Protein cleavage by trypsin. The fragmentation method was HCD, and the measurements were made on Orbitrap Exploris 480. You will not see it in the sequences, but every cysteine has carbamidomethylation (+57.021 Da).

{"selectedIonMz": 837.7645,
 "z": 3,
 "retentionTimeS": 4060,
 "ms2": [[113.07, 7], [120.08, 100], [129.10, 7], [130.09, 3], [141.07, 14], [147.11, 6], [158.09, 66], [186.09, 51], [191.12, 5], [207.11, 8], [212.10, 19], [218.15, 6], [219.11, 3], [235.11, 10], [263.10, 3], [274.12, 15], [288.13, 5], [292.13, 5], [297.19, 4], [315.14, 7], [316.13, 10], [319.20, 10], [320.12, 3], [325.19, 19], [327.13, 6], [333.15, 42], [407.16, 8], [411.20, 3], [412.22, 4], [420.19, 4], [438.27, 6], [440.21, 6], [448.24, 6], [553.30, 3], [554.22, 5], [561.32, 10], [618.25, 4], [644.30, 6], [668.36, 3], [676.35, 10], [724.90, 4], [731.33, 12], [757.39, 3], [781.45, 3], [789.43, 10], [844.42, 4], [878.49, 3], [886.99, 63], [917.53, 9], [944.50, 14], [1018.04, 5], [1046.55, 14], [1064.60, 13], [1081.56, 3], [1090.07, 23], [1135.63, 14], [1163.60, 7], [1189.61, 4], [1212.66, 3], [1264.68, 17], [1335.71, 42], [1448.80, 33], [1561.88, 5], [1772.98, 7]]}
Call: NAFSGFDPNIIAEAFKIDIETAK - 99%
Elemental formula: C115H175N27O36 | Bonds covered: 20 of 22 | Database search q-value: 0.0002
Explained peaks: 120.08 = imm F | 129.10 = y1-H2O+ | 130.09 = y1-NH3+ | 147.11 = y1+ | 158.09 = a2+ | 186.09 = b2+ | 191.12 = int(AF-CO) | 207.11 = int(FS-CO) | 212.10 = int(PN) | 218.15 = y2+ | 219.11 = int(AF) | 235.11 = int(FS) | 263.10 = int(FD) | 274.12 = int(FSG-H2O) | 292.13 = int(FSG) | 315.14 = b3-H2O+ | 316.13 = b3-NH3+ | 319.20 = y3+ | 320.12 = int(GFD) | 325.19 = int(PNI) | 327.13 = int(DPN) | 333.15 = b3+ | 407.16 = int(SGFD) | 420.19 = b4+ | 438.27 = int(PNII) | 440.21 = int(DPNI) | 448.24 = y4+ | 561.32 = y5+ | 668.36 = y12++ | 676.35 = y6+ | 724.90 = y13++ | 781.45 = y14++ | 789.43 = y7+ | 878.49 = y16-NH3++ | 886.99 = y16++ | 917.53 = y8+ | 944.50 = y17++ | 1018.04 = y18++ | 1046.55 = y19++ | 1064.60 = y9+ | 1081.56 = y20-NH3++ | 1090.07 = y20++ | 1135.63 = y10+ | 1163.60 = y21++ | 1264.68 = y11+ | 1335.71 = y12+ | 1448.80 = y13+ | 1561.88 = y14+ | 1772.98 = y16+